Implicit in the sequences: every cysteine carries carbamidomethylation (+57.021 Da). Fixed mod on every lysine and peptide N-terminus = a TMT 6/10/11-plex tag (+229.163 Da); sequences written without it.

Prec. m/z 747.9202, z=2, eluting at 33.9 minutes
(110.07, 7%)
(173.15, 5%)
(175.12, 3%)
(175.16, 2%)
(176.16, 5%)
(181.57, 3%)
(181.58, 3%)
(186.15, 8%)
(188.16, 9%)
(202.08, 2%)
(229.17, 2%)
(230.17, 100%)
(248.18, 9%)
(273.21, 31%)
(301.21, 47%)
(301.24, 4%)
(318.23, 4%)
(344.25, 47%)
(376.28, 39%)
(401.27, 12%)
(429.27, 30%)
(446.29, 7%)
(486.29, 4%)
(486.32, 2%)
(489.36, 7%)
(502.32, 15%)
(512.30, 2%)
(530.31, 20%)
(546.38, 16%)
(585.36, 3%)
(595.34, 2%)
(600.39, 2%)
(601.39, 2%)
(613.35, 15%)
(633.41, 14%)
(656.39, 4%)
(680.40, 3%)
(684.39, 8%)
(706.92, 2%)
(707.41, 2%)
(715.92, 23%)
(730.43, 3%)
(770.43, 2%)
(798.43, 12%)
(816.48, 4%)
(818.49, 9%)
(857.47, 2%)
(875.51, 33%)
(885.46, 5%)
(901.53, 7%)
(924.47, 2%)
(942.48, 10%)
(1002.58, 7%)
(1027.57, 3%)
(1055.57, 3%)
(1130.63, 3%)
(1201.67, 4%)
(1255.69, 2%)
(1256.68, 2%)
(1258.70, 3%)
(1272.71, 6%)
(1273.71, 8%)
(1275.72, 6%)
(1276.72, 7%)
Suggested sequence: AQTM[+15.9949]ANSGIK
Estimated confidence: 99%
Formula: C57[13C]8H113N15[15N]2O20S | Precursor mass error: -1.3 ppm | Matched intensity: 66% | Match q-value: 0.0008 | From protein: Aminoacyl tRNA synthase complex-interacting multifunctional protein 1 (Aimp1, P31230) | Residues: 301-310
Annotated peaks:
(110.07, 7%) n/a
(173.15, 5%) n/a
(175.12, 3%) n/a
(175.16, 2%) n/a
(176.16, 5%) n/a
(181.57, 3%) n/a
(181.58, 3%) n/a
(186.15, 8%) n/a
(188.16, 9%) n/a
(202.08, 2%) n/a
(229.17, 2%) n/a
(230.17, 100%) intact tag
(248.18, 9%) n/a
(273.21, 31%) a1
(301.21, 47%) b1
(301.24, 4%) n/a
(318.23, 4%) n/a
(344.25, 47%) n/a
(376.28, 39%) y1
(401.27, 12%) a2
(429.27, 30%) b2
(446.29, 7%) n/a
(486.29, 4%) n/a
(486.32, 2%) n/a
(489.36, 7%) y2
(502.32, 15%) a3
(512.30, 2%) b3-H2O
(530.31, 20%) b3
(546.38, 16%) y3
(585.36, 3%) n/a
(595.34, 2%) n/a
(600.39, 2%) n/a
(601.39, 2%) n/a
(613.35, 15%) b4-CH4SO
(633.41, 14%) y4
(656.39, 4%) n/a
(680.40, 3%) n/a
(684.39, 8%) b5-CH4SO
(706.92, 2%) n/a
(707.41, 2%) n/a
(715.92, 23%) precursor-CH4SO^2
(730.43, 3%) y5-NH3
(770.43, 2%) n/a
(798.43, 12%) b6-CH4SO
(816.48, 4%) n/a
(818.49, 9%) y6
(857.47, 2%) n/a
(875.51, 33%) n/a
(885.46, 5%) b7-CH4SO
(901.53, 7%) y7-CH4SO
(924.47, 2%) n/a
(942.48, 10%) b8-CH4SO
(1002.58, 7%) y8-CH4SO
(1027.57, 3%) n/a
(1055.57, 3%) b9-CH4SO
(1130.63, 3%) y9-CH4SO
(1201.67, 4%) n/a
(1255.69, 2%) n/a
(1256.68, 2%) n/a
(1258.70, 3%) n/a
(1272.71, 6%) n/a
(1273.71, 8%) n/a
(1275.72, 6%) n/a
(1276.72, 7%) n/a

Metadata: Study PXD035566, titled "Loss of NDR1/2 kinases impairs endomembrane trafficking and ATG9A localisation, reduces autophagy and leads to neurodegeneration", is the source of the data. This one is from Mus musculus. Proteolytic enzyme: trypsin. Run on Orbitrap Eclipse, fragmented with HCD.